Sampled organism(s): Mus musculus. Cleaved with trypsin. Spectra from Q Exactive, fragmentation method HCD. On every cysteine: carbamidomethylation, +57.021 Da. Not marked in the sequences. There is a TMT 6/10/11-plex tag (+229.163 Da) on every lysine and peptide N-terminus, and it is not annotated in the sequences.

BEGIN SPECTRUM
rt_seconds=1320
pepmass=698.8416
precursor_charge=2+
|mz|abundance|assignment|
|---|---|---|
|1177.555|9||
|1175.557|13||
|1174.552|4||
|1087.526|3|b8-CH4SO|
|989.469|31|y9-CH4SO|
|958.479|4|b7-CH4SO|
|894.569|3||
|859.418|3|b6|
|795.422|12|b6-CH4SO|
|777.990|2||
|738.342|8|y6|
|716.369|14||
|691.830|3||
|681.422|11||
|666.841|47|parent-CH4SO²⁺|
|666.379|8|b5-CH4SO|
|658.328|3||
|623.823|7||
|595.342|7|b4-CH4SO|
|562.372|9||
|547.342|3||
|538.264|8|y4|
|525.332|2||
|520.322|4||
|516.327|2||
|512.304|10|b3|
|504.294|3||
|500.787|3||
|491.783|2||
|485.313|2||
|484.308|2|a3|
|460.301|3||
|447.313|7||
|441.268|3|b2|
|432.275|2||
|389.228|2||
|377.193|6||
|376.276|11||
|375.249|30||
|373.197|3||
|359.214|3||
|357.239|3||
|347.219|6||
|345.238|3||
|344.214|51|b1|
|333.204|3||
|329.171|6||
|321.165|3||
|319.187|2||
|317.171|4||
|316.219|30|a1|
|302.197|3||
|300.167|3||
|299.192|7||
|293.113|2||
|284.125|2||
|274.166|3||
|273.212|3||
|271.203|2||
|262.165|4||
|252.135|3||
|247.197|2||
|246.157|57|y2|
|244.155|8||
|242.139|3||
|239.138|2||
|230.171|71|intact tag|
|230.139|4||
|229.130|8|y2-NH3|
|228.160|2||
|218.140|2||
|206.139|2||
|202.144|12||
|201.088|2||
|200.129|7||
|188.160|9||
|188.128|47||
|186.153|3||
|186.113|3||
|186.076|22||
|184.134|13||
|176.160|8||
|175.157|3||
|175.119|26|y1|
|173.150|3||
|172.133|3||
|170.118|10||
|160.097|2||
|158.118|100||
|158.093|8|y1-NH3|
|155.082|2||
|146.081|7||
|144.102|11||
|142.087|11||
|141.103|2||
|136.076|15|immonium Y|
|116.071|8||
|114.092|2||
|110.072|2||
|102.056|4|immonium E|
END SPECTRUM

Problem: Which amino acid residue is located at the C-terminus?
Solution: R = arginine.

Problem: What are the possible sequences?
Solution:
#1 NPAM(+15.99)AEYEAR: 0.99

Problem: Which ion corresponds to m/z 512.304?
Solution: The annotation at m/z 512.304 is b3, which stands for the first 3 residues (NPA), charge 1+.

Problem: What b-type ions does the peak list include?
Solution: b1, b2, b3 and b6.

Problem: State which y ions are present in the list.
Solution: y1, y2, y4 and y6.